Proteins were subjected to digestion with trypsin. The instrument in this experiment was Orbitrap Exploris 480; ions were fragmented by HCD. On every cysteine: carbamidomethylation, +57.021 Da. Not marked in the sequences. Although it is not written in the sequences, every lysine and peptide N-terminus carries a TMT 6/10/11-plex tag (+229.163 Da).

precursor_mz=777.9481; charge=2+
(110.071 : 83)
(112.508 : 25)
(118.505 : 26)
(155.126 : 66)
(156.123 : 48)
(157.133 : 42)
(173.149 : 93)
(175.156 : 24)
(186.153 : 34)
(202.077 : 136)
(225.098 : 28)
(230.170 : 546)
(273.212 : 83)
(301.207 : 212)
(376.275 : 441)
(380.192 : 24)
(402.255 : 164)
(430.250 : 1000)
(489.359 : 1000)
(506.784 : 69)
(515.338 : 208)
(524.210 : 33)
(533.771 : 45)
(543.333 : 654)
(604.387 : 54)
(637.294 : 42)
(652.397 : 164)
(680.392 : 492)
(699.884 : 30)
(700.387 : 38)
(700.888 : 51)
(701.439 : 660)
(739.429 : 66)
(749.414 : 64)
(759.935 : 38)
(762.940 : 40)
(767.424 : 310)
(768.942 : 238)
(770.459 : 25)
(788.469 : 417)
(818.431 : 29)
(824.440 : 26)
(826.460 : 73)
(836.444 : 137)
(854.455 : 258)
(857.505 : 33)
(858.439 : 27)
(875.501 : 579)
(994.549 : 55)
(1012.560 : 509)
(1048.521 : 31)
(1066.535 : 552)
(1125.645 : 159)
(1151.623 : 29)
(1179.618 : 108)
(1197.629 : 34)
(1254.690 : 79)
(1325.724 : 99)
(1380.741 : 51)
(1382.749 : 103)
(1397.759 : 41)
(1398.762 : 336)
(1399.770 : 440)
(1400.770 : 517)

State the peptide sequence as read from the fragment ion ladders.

The precursor appears at m/z 777.9481 with charge 2+; its neutral mass is 1553.882 Da.

y ladder from the C-terminus, baseline water + proton = 19.018:
y1 376.275: +357.257 = K(+229.16)
y2 489.359: +113.084 = L/I
y3 604.387: +115.028 = D
y4 701.439: +97.052 = P
y5 788.469: +87.030 = S
y6 875.501: +87.032 = S
y7 1012.560: +137.059 = H
y8 1125.645: +113.085 = L/I
y9 1254.690: +129.045 = E
Between the last y ion and the whole peptide (MH+): 300.20 = A with the terminal +229.16

Stepping through the b ions from the N-terminus, beginning from a proton (1.007):
b1 301.207: +300.200 = A with the terminal +229.16
b2 430.250: +129.043 = E
b3 543.333: +113.083 = L/I
b4 680.392: +137.059 = H
b5 767.424: +87.032 = S
b6 854.455: +87.031 = S
b8 1066.535: +212.080 = possibly D + P (order not shown)
b9 1179.618: +113.083 = L/I
Last b ion to MH+ minus water: 357.26 = K(+229.16)

Sequence matched: AEIHSSPDIK (theoretical mass 1553.882 Da). The masses do not tell L from I, so that choice is not read from the ladders.

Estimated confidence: 99%
Assigned peaks:
- 110.071: imm. H
- 225.098: internal HS
- 230.170: intact tag
- 273.212: a1
- 301.207: b1
- 376.275: y1
- 380.192: internal EIH
- 402.255: a2
- 430.250: b2
- 489.359: y2
- 506.784: y7++
- 515.338: a3
- 533.771: b8++
- 543.333: b3
- 604.387: y3
- 652.397: a4
- 680.392: b4
- 701.439: y4
- 739.429: a5
- 749.414: b5-H2O
- 767.424: b5
- 768.942: p-H2O++
- 770.459: y5-H2O
- 788.469: y5
- 826.460: a6
- 836.444: b6-H2O
- 854.455: b6
- 875.501: y6
- 994.549: y7-H2O
- 1012.560: y7
- 1048.521: b8-H2O
- 1066.535: b8
- 1125.645: y8
- 1151.623: a9
- 1179.618: b9
- 1254.690: y9